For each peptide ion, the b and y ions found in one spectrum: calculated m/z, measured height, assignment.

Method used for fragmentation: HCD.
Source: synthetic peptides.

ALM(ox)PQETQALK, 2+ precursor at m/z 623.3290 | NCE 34
mz 147.113 abund 8 y1+ / mz 185.128 abund 33 b2+ / mz 260.197 abund 5 y2+ / mz 331.234 abund 5 y3+
mz 332.164 abund 11 b3+ / mz 457.751 abund 12 y8++ / mz 459.293 abund 5 y4+ / mz 531.268 abund 5 y9++
mz 560.340 abund 12 y5+ / mz 689.383 abund 13 y6+ / mz 817.441 abund 8 y7+ / mz 914.494 abund 100 y8+
mz 1061.530 abund 5 y9+

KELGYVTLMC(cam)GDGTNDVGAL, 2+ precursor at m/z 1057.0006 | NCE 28
mz 132.102 abund 12 y1+ / mz 203.139 abund 11 y2+ / mz 258.145 abund 9 b2+ / mz 260.160 abund 11 y3+
mz 359.229 abund 16 y4+ / mz 371.229 abund 17 b3+ / mz 428.250 abund 9 b4+ / mz 588.299 abund 8 y6+
mz 591.314 abund 39 b5+ / mz 690.382 abund 100 b6+ / mz 791.430 abund 42 b7+ / mz 820.376 abund 7 b15++
mz 861.395 abund 6 y9+ / mz 877.890 abund 55 b16++ / mz 904.514 abund 76 b8+ / mz 918.416 abund 25 y10+
mz 927.424 abund 12 b17++ / mz 955.935 abund 12 b18++ / mz 991.453 abund 17 b19++ / mz 1035.554 abund 64 b9+
mz 1078.447 abund 20 y11+ / mz 1195.585 abund 25 b10+ / mz 1209.487 abund 12 y12+ / mz 1252.606 abund 6 b11+
mz 1367.633 abund 15 b12+

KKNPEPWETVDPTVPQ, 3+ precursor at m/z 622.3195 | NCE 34
mz 129.102 abund 3 b2++ / mz 147.076 abund 22 y1+ / mz 244.129 abund 100 y2+ / mz 343.198 abund 1 y3+
mz 371.240 abund 1 b3+ / mz 555.783 abund 2 b9++ / mz 597.336 abund 4 b5+ / mz 605.317 abund 1 b10++
mz 662.830 abund 6 b11++ / mz 761.880 abund 2 b13++ / mz 811.415 abund 3 b14++ / mz 1009.510 abund 3 b8+
mz 1209.626 abund 2 b10+ / mz 1324.653 abund 3 b11+